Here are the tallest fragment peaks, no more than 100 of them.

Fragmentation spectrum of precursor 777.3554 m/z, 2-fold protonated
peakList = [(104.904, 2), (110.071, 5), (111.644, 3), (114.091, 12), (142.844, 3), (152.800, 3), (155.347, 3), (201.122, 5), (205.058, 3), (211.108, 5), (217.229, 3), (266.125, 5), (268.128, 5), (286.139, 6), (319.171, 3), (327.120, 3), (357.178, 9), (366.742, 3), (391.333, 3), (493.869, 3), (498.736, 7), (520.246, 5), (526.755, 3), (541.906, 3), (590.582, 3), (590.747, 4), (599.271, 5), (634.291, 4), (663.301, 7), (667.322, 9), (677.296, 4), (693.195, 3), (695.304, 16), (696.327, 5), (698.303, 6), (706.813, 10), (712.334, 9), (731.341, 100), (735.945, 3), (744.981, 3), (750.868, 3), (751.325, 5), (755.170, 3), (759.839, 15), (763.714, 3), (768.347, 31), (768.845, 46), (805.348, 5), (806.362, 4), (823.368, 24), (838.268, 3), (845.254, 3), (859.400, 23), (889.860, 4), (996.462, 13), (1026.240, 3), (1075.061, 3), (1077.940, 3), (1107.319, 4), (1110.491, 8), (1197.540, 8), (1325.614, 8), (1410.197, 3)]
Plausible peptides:
1. [Acetyl]-VSGASNHQPNSNSGR (prob. 99%)
Share of listed intensity explained: 75%
Backbone bonds with an ion: 11 of 14
Source protein: Isoleucine--tRNA ligase, mitochondrial (IARS2, Q9NSE4)
Organism: Homo sapiens
Order not shown by the fragments: S11-N12, S13-R15
Explained peaks: immonium H 110.071 | a1 114.091 | a2 201.122 | b2-H2O 211.108 | internal HQ 266.125 | b3-H2O 268.128 | b3 286.139 | y3 319.171 | b4 357.178 | y9 2+ 498.736 | y5 520.246 | y11-NH3 2+ 590.747 | y11 2+ 599.271 | y6 634.291 | y13 2+ 663.301 | b7-H2O 677.296 | b7 695.304 | y14-NH3 2+ 698.303 | y14 2+ 706.813 | y7 731.341 | parent-H2O 2+ 768.347 | parent-NH3 2+ 768.845 | b8-H2O 805.348 | b8 823.368 | y8 859.400 | y9 996.462 | y10 1110.491 | y11 1197.540 | y13 1325.614

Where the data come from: The sample under study is from Homo sapiens. The technique used to fragment the peptides was HCD.